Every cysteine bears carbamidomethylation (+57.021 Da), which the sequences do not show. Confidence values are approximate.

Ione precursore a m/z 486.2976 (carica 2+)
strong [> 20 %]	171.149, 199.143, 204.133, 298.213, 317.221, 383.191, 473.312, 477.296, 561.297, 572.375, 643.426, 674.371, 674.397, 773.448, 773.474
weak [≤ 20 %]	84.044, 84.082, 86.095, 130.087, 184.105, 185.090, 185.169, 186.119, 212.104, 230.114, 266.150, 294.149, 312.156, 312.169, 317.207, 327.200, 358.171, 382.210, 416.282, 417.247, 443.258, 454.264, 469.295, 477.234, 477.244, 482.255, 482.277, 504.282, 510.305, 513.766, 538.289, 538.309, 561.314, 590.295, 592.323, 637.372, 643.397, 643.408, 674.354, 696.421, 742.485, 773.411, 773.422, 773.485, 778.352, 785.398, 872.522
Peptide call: VVVLGSGGVGK
Reliability: 99%
Order taken from the database: G7-V9, G10-K11
Matched peaks: y2 (204.133), y5 (417.247), y6 (504.282), y7 (561.297), y8 (674.371), y9 (773.448), y10 (872.522), b2 (199.143), b3 (298.213), y1-NH3 (130.087), a2 (171.149), precursor-H2O++ (477.296), immonium K-NH3 (84.082), immonium L/I (86.095)

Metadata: Taxonomy: Homo sapiens. Sample conditions: material: induced pluripotent stem cells; strain: 32R1-P32. Proteins were digested with trypsin. Spectrometer: TripleTOF 5600.